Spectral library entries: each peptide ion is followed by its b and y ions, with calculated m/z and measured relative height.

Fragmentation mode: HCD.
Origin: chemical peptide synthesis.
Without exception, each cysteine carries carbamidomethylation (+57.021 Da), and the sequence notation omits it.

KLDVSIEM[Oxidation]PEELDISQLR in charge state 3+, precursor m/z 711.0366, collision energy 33
175.119 44 y_1
288.203 10 y_2
357.213 12 b_3
416.262 12 y_3
456.282 21 b_4
466.742 4 b_8(2+)
503.294 58 y_4
543.314 15 b_5
600.317 16 y_10(2+)
616.378 68 y_5
656.398 28 b_6
731.405 100 y_6
785.440 39 b_7
844.489 66 y_7
932.476 53 b_8
973.531 77 y_8
1102.574 13 y_9
1158.571 5 b_10
1199.627 67 y_10
1287.614 8 b_11

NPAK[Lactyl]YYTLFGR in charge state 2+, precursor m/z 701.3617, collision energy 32
175.119 44 y_1
212.103 60 b_2
232.140 24 y_2
283.140 33 b_3
379.209 13 y_3
483.256 24 b_4
492.293 18 y_4
560.295 1 y_8(2+)
593.341 34 y_5
644.340 12 y_10(2+)
646.320 9 b_5
756.404 47 y_6
809.383 1 b_6
919.467 100 y_7
1119.583 63 y_8
1190.620 25 y_9
1287.673 1 y_10

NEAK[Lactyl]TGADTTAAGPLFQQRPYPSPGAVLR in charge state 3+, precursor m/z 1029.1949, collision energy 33
175.119 23 y_1
244.093 52 b_2
288.203 2 y_2
315.130 33 b_3
515.246 15 b_4
606.846 3 y_11(2+)
612.383 6 y_6
616.294 5 b_5
796.468 8 y_8
808.439 7 y_14(2+)
913.507 14 y_16(2+)
942.018 44 y_17(2+)
977.536 30 y_18(2+)
1013.055 33 y_19(2+)
1056.584 17 y_10
1063.579 30 y_20(2+)
1114.103 60 y_21(2+)
1171.616 53 y_22(2+)
1207.135 21 y_23(2+)
1235.646 88 y_24(2+)
1286.169 100 y_25(2+)
1386.227 23 y_26(2+)
1421.746 15 y_27(2+)

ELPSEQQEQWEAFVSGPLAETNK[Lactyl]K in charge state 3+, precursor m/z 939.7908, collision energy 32
147.113 36 y_1
243.134 59 b_2
347.229 41 y_2
427.219 37 b_4
486.772 65 y_8(2+)
562.320 88 y_4
608.333 22 y_11(2+)
684.320 43 b_6
762.399 80 y_6
781.907 34 y_14(2+)
812.378 17 b_7
875.483 26 y_7
941.421 34 b_8
1029.557 55 y_9
1069.480 43 b_9
1116.589 100 y_10
1215.658 36 y_11
1562.806 27 y_14
1701.776 9 b_14

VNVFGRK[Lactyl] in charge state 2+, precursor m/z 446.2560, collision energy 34
214.119 100 b_2
290.166 12 y_4(2+)
313.187 4 b_3
337.193 2 b_6(2+)
339.700 1 y_5(2+)
579.325 45 y_4
678.393 5 y_5
792.436 1 y_6

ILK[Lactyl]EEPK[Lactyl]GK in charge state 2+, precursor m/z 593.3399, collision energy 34
147.113 10 y_1
204.134 15 y_2
227.175 15 b_2
343.192 1 b_5(2+)
404.250 10 y_3
427.292 17 b_3
480.256 29 y_7(2+)
501.303 100 y_4
536.798 13 y_8(2+)
556.334 2 b_4
630.346 26 y_5
685.377 1 b_5
759.388 68 y_6
959.504 86 y_7
1072.589 18 y_8

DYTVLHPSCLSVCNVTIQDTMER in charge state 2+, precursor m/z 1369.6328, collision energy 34
175.119 48 y_1
279.098 42 b_2
380.145 100 b_3
435.202 45 y_3
479.214 75 b_4
536.250 99 y_4
592.298 72 b_5
729.357 41 b_6
993.467 54 y_8
1366.609 54 y_11

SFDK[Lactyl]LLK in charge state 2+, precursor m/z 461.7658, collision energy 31
147.113 52 y_1
235.108 21 b_2
260.197 29 y_2
350.135 5 b_3
373.281 11 y_3
418.250 11 y_6(2+)
550.251 11 b_4
573.397 25 y_4
663.335 5 b_5
688.424 100 y_5
835.492 10 y_6